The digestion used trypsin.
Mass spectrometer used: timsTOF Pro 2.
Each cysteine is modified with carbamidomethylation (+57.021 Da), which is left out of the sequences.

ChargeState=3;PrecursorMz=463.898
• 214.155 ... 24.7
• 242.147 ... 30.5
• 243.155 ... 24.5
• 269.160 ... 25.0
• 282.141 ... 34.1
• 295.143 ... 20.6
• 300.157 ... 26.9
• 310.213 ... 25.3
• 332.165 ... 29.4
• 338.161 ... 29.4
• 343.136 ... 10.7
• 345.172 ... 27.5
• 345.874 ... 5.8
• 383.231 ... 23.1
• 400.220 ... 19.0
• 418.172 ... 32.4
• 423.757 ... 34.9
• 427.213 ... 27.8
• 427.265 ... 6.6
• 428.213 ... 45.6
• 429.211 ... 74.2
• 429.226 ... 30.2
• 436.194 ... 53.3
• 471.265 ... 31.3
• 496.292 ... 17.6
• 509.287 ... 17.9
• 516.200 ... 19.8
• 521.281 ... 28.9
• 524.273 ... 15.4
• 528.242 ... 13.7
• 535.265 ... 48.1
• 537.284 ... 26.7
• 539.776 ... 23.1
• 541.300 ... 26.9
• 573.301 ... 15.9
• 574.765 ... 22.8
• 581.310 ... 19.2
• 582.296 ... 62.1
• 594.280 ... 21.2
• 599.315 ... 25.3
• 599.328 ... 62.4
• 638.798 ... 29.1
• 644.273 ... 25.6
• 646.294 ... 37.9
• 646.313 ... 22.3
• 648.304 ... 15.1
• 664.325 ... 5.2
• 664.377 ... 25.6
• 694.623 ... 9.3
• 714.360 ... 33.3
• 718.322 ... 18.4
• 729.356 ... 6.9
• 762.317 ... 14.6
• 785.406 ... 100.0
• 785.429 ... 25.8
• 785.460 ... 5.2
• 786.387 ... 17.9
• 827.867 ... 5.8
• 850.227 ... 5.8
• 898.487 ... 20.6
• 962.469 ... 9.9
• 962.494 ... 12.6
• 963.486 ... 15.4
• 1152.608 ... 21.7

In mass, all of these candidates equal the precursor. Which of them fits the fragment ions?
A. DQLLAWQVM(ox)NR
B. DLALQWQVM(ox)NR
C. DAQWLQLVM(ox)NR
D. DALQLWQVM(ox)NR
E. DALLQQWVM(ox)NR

Option D.

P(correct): 0.99
Identified fragments: 282.141 (b3-H2O), 300.157 (b3), 332.165 (y5++), 400.220 (a4), 428.213 (b4), 436.194 (y3), 471.265 (y4-CH4SO), 524.273 (b5-NH3), 535.265 (y4), 541.300 (b5), 599.328 (y5-CH4SO), 646.294 (y5-NH3), 785.406 (y6-CH4SO), 898.487 (y7-CH4SO), 962.494 (y7)